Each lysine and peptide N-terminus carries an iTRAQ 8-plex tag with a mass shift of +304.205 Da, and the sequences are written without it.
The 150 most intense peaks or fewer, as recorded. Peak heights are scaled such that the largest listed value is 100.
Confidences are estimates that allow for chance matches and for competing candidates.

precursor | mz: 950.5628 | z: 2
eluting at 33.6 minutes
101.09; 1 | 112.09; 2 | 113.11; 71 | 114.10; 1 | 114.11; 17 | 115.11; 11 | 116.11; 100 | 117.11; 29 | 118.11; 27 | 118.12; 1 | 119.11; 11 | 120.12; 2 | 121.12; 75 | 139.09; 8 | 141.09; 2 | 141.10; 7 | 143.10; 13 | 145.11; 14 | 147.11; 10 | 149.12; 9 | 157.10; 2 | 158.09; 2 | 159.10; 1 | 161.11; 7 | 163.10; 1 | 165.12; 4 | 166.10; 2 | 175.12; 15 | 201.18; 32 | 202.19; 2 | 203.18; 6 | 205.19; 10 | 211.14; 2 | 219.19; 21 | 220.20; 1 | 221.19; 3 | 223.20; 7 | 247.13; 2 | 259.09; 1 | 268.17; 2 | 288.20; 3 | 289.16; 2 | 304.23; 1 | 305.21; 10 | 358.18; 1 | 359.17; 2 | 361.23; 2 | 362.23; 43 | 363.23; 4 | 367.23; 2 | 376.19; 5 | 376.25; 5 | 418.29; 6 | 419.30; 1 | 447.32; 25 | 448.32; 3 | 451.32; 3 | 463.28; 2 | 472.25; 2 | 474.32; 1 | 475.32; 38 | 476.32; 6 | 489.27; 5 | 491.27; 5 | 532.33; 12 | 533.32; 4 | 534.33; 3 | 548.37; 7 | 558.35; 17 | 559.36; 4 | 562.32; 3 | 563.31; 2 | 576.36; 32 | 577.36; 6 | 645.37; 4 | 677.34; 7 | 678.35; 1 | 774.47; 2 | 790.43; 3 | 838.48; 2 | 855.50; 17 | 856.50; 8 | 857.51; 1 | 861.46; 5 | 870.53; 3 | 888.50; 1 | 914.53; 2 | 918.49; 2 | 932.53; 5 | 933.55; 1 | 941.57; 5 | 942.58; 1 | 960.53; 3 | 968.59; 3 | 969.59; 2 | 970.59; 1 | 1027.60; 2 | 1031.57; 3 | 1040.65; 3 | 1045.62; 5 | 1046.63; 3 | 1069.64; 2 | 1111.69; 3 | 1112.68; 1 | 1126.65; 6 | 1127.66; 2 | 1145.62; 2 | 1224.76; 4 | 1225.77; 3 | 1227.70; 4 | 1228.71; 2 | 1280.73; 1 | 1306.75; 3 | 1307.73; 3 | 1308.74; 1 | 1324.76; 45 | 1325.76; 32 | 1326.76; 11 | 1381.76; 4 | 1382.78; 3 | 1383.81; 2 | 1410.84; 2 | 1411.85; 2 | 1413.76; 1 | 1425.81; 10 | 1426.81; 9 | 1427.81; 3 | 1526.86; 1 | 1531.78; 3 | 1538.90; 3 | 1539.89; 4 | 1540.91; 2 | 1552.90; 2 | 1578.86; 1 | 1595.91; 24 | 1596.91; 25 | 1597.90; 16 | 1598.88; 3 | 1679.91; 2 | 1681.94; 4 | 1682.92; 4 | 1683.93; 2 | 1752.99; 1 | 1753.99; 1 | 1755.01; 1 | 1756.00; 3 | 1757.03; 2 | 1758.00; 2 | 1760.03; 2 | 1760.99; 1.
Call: GLTPTGTLPLGVLSGGR [confident]
Bond coverage: 13 of 16; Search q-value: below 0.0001
Peaks accounted for: 112.09 Imm-R-17; 113.11 reporter ion; 114.10 reporter ion; 114.11 reporter ion; 115.11 reporter ion; 116.11 reporter ion; 117.11 reporter ion; 118.11 reporter ion; 118.12 reporter ion; 119.11 reporter ion; 120.12 reporter ion; 121.12 reporter ion; 157.10 GV internal; 158.09 y(1)-17; 175.12 y(1); 211.14 LP internal; 268.17 PLG internal; 289.16 y(3); 358.18 y(4)-18; 359.17 y(4)-17; 362.23 b(1); 363.23 b(1) isotope; 367.23 PLGV internal; 376.19 y(4); 447.32 a(2); 448.32 a(2) isotope; 472.25 y(5)-17; 475.32 b(2); 476.32 b(2) isotope; 489.27 y(5); 548.37 a(3); 558.35 b(3)-18; 559.36 b(3)-18 isotope; 576.36 b(3); 577.36 b(3) isotope; 645.37 y(7); 774.47 b(5); 838.48 y(9)-17; 855.50 y(9); 856.50 y(9) isotope; 857.51 y(9) 2nd isotope; 914.53 b(7)-18; 932.53 b(7); 941.57 parent-18^2; 968.59 y(10); 969.59 y(10) isotope; 970.59 y(10) 2nd isotope; 1027.60 b(8)-18; 1045.62 b(8); 1046.63 b(8) isotope; 1069.64 y(11); 1126.65 y(12); 1127.66 y(12) isotope; 1227.70 y(13); 1228.71 y(13) isotope; 1306.75 y(14)-18; 1307.73 y(14)-17; 1308.74 y(14)-17 isotope; 1324.76 y(14); 1325.76 y(14) isotope; 1326.76 y(14) 2nd isotope; 1411.85 b(12); 1425.81 y(15); 1426.81 y(15) isotope; 1427.81 y(15) 2nd isotope; 1538.90 y(16)

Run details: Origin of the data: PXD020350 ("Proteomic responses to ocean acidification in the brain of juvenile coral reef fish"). Origin (species): Acanthochromis polyacanthus. Sample details: material: whole brain; time: juvenile, 5 weeks old; extract: protein, tryptic peptides, SCX fractionated; mixed channels: control and elevated CO2 (short-term, long-term, inter-generational) for sensitive and tolerant parental phenotypes. Digestion protease: trypsin. Acquisition instrument: Q Exactive HF.